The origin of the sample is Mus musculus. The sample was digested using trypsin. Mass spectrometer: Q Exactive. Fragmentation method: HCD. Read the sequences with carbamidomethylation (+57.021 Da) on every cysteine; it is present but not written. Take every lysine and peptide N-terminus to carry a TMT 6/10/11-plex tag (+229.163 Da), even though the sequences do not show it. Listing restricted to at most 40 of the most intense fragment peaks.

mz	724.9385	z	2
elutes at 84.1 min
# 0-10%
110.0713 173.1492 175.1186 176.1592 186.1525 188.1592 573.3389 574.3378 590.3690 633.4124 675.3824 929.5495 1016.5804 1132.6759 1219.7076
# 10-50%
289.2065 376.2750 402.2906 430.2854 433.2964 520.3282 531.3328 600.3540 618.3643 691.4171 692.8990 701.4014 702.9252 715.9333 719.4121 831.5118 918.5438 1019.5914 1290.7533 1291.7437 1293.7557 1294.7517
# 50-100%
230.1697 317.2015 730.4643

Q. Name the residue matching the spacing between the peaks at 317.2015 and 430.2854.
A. Delta = 113.0839; match: leucine or isoleucine (L/I) (residue mass 113.0841).

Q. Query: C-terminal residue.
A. Lysine (K)

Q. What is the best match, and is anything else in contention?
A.
1. SITSTPLSGK 99%

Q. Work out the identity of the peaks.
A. 230.1697 (whole tag) | 289.2065 (a1+) | 317.2015 (b1+) | 376.2750 (y1+) | 402.2906 (a2+) | 430.2854 (b2+) | 433.2964 (y2+) | 520.3282 (y3+) | 531.3328 (b3+) | 590.3690 (a4+) | 600.3540 (b4-H2O+) | 618.3643 (b4+) | 633.4124 (y4+) | 691.4171 (a5+) | 701.4014 (b5-H2O+) | 715.9333 (p-H2O++) | 719.4121 (b5+) | 730.4643 (y5+) | 831.5118 (y6+) | 918.5438 (y7+) | 929.5495 (b7+) | 1016.5804 (b8+) | 1019.5914 (y8+) | 1132.6759 (y9+)

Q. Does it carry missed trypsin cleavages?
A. No missed sites.

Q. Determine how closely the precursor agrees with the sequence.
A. Against the calculated m/z of 724.9399, the error is -1.9 ppm.

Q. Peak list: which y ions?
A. y1, y2, y3, y4, y5, y6, y7, y8 and y9.

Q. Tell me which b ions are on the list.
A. b1, b2, b3, b4, b5, b7 and b8.